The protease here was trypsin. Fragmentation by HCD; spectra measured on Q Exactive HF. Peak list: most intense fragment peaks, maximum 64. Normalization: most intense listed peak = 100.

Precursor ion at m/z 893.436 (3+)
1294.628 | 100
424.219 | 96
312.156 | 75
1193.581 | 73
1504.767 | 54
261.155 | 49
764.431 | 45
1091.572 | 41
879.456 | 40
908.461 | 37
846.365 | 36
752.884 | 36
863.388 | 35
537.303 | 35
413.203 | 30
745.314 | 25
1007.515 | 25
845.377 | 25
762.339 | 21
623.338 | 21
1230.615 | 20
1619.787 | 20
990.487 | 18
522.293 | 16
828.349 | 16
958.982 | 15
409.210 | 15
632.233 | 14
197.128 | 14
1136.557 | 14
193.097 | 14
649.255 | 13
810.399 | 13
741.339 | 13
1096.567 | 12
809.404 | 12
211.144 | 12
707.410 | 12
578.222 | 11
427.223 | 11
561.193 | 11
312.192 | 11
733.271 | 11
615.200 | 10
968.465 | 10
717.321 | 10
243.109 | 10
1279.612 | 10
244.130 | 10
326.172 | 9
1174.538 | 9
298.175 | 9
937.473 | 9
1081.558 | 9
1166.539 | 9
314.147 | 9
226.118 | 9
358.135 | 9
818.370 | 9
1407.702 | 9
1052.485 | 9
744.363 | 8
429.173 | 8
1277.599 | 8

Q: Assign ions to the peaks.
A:
261.155: y2+ +NK
424.219: y3+ +Y
537.303: y4+ +I
707.410: y6+ +GL
764.431: y7+ +G
879.456: y8+ +D
1007.515: y9+ +Q
1136.557: y10+ +E
1193.581: y11+ +G
1294.628: y12+ +T
1407.702: y13+ +I
1504.767: y14+ +P
752.884: y14++
1619.787: y15+ +D
810.399: y15++
908.461: y17++ +PV
958.982: y18++ +T
578.222: b5+
649.255: b6+ +A
762.339: b7+ +L
863.388: b8+ +T
1174.538: b11+ +PVD
244.130: y2-NH3+
990.487: y9-NH3+
1277.599: y12-NH3+
561.193: b5-NH3+
632.233: b6-NH3+
745.314: b7-NH3+
845.377: b8-H2O+
846.365: b8-NH3+
193.097: a2+
197.128: internal PV
211.144: internal PI
243.109: internal NQ
298.175: internal TPV
312.156: internal PVD
312.192: internal LTP
314.147: internal NQA
326.172: internal DPI
358.135: internal DNQ
409.210: internal PVDP
413.203: internal TPVD
429.173: internal DNQA
522.293: internal PVDPI
623.338: internal PVDPIT

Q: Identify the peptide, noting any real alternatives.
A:
#1 GYDNQALTPVDPITGEQDGGLIYNK - 0.99

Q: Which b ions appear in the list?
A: b5, b6, b7, b8 and b11.

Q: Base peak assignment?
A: The peak at m/z 1294.628 comes from y12+, that is, the last 12 residues (TGEQDGGLIYNK), charge 1+.

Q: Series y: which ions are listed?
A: y2, y3, y4, y6, y7, y8, y9, y10, y11, y12, y13, y14, y15, y17 and y18.

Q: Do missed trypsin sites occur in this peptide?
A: No missed sites.